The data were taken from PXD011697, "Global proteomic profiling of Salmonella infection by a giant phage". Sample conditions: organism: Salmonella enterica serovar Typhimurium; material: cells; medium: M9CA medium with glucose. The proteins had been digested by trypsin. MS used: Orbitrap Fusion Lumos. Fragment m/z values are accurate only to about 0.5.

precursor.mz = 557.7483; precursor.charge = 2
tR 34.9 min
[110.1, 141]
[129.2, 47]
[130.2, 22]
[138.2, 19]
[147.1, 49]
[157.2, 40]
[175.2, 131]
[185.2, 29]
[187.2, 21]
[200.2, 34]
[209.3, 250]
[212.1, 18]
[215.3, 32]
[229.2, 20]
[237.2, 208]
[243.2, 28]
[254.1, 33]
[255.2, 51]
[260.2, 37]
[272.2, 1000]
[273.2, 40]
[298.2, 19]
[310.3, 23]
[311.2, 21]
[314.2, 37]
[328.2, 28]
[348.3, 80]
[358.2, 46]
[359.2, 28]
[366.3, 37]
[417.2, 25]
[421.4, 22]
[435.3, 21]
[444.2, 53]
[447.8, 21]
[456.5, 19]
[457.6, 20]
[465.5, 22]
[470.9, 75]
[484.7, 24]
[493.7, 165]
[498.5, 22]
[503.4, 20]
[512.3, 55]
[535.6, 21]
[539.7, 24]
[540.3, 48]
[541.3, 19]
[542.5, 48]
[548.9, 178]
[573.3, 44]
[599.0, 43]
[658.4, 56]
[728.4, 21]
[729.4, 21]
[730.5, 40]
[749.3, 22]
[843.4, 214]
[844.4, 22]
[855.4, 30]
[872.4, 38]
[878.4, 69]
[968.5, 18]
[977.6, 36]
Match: HVEGW[Trp->Kynurenin]DDPR (prob. 85%)
Error: -1.7 ppm
Intensity explained: 58%
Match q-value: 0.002
Neutral mass: 1113.482 Da
Annotation: 175.2 y1, 272.2 y2, 749.3 y6, 878.4 y7, 977.6 y8, 237.2 b2, 366.3 b3, 728.4 b6, 843.4 b7, 157.2 y1-18, 254.1 y2-18, 255.2 y2-17, 348.3 b3-18, 209.3 a2, 548.9 prec-18^2+, 844.4 b7 13C